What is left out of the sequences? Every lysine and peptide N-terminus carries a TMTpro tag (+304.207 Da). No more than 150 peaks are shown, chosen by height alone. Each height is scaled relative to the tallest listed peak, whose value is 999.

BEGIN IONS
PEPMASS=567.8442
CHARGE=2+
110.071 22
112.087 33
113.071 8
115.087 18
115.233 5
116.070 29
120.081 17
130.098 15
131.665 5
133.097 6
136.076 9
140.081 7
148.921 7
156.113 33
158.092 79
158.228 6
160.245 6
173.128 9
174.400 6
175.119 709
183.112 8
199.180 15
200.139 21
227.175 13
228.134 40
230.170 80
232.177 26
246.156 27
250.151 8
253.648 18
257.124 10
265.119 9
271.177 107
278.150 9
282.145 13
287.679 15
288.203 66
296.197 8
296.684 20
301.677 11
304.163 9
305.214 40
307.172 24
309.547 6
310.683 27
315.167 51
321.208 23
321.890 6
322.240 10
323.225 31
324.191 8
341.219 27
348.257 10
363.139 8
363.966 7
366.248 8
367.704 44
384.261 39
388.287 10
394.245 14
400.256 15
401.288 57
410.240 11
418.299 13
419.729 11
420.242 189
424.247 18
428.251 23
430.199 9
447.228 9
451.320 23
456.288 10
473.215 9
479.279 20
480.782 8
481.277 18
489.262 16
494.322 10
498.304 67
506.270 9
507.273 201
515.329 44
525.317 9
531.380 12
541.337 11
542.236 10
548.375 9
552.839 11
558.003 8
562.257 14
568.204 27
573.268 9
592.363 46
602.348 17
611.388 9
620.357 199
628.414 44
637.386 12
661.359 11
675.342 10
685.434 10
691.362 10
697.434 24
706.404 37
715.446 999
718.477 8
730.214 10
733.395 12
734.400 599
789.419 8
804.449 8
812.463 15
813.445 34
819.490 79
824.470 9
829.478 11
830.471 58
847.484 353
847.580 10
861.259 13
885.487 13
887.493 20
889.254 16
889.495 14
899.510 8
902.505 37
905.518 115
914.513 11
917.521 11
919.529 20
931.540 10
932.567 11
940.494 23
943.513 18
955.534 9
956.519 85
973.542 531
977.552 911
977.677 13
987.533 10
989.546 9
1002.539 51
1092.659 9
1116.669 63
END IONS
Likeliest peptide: DSINLLR, probability 99%
Modified residues: only the fixed ones
Matched intensity: 57%
Bonds covered: 6 of 6
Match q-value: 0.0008
From protein: Low-density lipoprotein receptor-related protein 2 (Lrp2, A2ARV4)
Position in protein: 2319-2325
Precursor neutral mass: 1133.674 Da
Ions assigned:
  175.12 y1
  288.20 y2
  401.29 y3
  515.33 y4
  628.41 y5
  715.45 y6
  420.24 b1
  507.27 b2
  620.36 b3
  734.40 b4
  847.48 b5
  158.09 y1-NH3
  271.18 y2-NH3
  384.26 y3-NH3
  498.30 y4-NH3
  611.39 y5-NH3
  697.43 y6-H2O
  489.26 b2-H2O
  602.35 b3-H2O
  829.48 b5-H2O
  479.28 a2
  592.36 a3
  706.40 a4
  819.49 a5
  199.18 internal LL-CO
  200.14 internal IN-CO
  227.18 internal LL
  228.13 internal IN
  315.17 internal SIN
  341.22 internal INL
  428.25 internal SINL
  112.09 imm(R-NH3)
  305.21 whole tag

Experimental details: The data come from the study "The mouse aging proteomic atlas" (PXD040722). This sample is of Mus musculus origin. Sample conditions: strain: C57BL/6J; genotype: wild type; mixed in run: ages 6, 15, 24 and 30 months. Enzyme used for proteolysis: trypsin. Data were collected on Orbitrap Fusion Lumos.